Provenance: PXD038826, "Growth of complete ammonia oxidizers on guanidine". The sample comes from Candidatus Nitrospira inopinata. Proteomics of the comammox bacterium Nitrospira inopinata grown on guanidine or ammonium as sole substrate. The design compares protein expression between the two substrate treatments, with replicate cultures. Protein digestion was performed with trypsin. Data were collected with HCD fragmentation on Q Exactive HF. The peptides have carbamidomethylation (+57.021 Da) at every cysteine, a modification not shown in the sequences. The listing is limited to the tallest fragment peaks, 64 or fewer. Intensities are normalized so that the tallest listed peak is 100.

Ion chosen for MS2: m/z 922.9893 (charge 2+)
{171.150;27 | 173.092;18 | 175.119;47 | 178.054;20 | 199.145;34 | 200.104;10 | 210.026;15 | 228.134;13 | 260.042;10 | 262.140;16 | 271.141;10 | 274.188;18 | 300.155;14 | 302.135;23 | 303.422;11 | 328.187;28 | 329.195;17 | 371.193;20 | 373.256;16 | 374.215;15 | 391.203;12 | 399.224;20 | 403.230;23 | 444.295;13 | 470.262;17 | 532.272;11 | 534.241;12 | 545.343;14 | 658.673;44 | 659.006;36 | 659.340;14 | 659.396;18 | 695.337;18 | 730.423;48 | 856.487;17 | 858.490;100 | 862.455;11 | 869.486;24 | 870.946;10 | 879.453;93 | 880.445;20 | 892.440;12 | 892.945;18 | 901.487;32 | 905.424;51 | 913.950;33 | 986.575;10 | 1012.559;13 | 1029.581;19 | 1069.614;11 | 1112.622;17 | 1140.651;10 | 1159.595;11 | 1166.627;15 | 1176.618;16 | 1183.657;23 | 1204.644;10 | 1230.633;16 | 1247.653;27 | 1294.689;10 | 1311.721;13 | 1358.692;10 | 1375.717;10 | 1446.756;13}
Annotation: [(171.15, "a2"), (175.12, "y1"), (199.15, "b2"), (271.14, "internal AAQ"), (274.19, "y2"), (300.16, "internal VEA"), (328.19, "b3"), (371.19, "internal VEAA"), (373.26, "y3"), (399.22, "b4"), (444.30, "y4"), (470.26, "b5"), (545.34, "y5"), (730.42, "y7"), (858.49, "y8"), (1012.56, "y9-NH3"), (1029.58, "y9"), (1112.62, "y10-CH4SO"), (1159.60, "y10-NH3"), (1176.62, "y10"), (1183.66, "y11-CH4SO"), (1230.63, "y11-NH3"), (1247.65, "y11"), (1311.72, "y12-CH4SO"), (1358.69, "y12-NH3"), (1375.72, "y12"), (1446.76, "y13")]
Peptide candidates:
* VVEAAQAM(+15.99)K(+43.01)QANTAVVR (prob. 90%)
Modified residues: oxidation on M8 and carbamylation on K9; Formula: C76H133N25O26S; Mass error: +3.6 ppm; Share of listed intensity explained: 45%; Bonds covered: 14 of 16; Protein match: Uncharacterized protein (NITINOP_1484, A0A0S4KVQ9); Residues: 286-302; Protein's organism: Candidatus Nitrospira; Residues whose order the peaks leave open: A11-N12